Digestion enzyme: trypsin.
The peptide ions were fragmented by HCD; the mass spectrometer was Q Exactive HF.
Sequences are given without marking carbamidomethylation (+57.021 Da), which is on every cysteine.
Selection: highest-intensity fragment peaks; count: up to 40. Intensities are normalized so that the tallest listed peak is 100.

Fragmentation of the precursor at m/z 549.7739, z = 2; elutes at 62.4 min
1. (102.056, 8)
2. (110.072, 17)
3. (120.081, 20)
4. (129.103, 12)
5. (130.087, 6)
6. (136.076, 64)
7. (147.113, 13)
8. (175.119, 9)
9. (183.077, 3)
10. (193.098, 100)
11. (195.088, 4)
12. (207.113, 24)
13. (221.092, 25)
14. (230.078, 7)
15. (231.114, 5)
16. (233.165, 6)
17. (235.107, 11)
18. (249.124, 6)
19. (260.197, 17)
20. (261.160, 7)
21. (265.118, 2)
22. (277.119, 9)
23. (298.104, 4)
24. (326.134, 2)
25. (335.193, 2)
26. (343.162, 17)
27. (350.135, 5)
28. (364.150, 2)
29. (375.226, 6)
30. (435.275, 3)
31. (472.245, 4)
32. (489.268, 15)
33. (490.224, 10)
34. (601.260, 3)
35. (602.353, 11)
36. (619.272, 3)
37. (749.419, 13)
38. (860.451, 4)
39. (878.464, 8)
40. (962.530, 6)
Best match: GYEFINDIK (high)
PTMs: none; Chemical formula: C51H75N11O16; Mass error: -5.5 ppm; Intensity explained: 77%; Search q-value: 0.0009; Measured neutral mass: 1097.533 Da
Fragment matches:
1. (102.056, 8) imm. E
2. (110.072, 17) ?
3. (120.081, 20) imm. F
4. (129.103, 12) y1-H2O
5. (130.087, 6) y1-NH3
6. (136.076, 64) imm. Y
7. (147.113, 13) y1
8. (175.119, 9) ?
9. (183.077, 3) ?
10. (193.098, 100) a2
11. (195.088, 4) ?
12. (207.113, 24) ?
13. (221.092, 25) b2
14. (230.078, 7) int(ND)
15. (231.114, 5) ?
16. (233.165, 6) int(FI-CO)
17. (235.107, 11) ?
18. (249.124, 6) int(EF-CO)
19. (260.197, 17) y2
20. (261.160, 7) int(FI)
21. (265.118, 2) ?
22. (277.119, 9) int(EF)
23. (298.104, 4) ?
24. (326.134, 2) ?
25. (335.193, 2) ?
26. (343.162, 17) int(IND)
27. (350.135, 5) b3
28. (364.150, 2) ?
29. (375.226, 6) y3
30. (435.275, 3) ?
31. (472.245, 4) y4-NH3
32. (489.268, 15) y4
33. (490.224, 10) ?
34. (601.260, 3) ?
35. (602.353, 11) y5
36. (619.272, 3) ?
37. (749.419, 13) y6
38. (860.451, 4) y7-H2O
39. (878.464, 8) y7
40. (962.530, 6) ?